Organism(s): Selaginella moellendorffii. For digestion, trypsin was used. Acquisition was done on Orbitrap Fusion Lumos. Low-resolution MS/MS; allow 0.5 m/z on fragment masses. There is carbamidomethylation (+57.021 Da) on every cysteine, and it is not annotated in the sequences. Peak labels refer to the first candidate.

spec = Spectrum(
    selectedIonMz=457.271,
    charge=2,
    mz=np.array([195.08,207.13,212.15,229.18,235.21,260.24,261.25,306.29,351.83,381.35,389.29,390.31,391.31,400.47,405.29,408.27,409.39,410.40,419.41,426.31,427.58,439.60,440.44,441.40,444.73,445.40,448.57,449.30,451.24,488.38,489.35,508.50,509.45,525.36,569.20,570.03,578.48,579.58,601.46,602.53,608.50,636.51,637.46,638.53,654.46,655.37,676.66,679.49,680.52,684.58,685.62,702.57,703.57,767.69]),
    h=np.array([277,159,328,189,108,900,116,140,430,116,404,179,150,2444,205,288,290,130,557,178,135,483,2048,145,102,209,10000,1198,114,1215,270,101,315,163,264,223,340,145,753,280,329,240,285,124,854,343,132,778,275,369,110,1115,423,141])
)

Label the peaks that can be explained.
260.24: y(2) +IK
389.29: y(3) +E
488.38: y(4) +V
601.46: y(5) +I
702.57: y(6) +T
351.83: y(6) 2+
400.47: y(7) 2+ +P
212.15: b(2) +NP
654.46: b(6)
684.58: y(6)-H2O
195.08: b(2)-NH3
408.27: b(4)-H2O
636.51: b(6)-H2O
637.46: b(6)-NH3
448.57: prec-H2O 2+
489.35: y(4) isotope
602.53: y(5) isotope
638.53: b(6)-NH3 isotope
655.37: b(6) isotope
685.62: y(6)-H2O isotope
703.57: y(6) isotope

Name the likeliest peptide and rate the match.
NPTIVEIK - 99%

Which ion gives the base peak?
The ion prec-H2O 2+ accounts for m/z 448.57: the whole peptide after loss of water.

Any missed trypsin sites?
Count: 0.

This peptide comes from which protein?
Thylakoid lumenal 17.9 kDa protein, chloroplastic (SELMODRAFT_405808, D8QZS1), residues 94 to 101.